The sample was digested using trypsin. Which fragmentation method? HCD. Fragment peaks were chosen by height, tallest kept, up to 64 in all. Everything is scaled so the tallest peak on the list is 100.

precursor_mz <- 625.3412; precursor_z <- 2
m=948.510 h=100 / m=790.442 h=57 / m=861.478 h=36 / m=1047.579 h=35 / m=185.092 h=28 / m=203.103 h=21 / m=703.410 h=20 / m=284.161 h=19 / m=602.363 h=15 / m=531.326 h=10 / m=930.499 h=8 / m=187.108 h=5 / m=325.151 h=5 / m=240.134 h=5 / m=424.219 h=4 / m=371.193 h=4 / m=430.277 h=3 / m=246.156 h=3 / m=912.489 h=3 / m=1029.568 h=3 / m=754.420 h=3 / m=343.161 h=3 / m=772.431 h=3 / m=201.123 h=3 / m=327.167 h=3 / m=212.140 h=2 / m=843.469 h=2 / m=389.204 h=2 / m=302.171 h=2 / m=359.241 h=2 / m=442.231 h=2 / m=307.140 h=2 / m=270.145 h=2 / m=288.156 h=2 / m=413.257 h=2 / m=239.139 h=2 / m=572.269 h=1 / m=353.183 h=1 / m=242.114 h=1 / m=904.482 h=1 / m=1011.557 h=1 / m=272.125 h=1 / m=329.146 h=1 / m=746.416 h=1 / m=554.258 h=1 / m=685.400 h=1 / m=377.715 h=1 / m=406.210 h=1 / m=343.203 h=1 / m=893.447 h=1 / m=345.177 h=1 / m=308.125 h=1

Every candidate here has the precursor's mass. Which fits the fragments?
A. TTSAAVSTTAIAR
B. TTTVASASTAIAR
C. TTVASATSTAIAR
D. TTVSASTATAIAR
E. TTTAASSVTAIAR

Which one? D, TTVSASTATAIAR. Per candidate, the matched b and y ions number 6 for A, 6 for B, 9 for C, 13 for D and 6 for E.

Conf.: 0.99
Interpreted peaks: y10 948.510, y8 790.442, y9 861.478, y11 1047.579, b2-H2O 185.092, b2 203.103, y7 703.410, b3-H2O 284.161, y6 602.363, y5 531.326, y10-H2O 930.499, internal VS 187.108, b4-H2O 371.193, y4 430.277, y2 246.156, y11-H2O 1029.568, y8-H2O 772.431, internal TV 201.123, y9-H2O 843.469, b4 389.204, b3 302.171, y3 359.241, b5-H2O 442.231, internal TVS-H2O 270.145, internal TVS 288.156, y7-H2O 685.400, y7-H2O++ 343.203, internal VSAS 345.177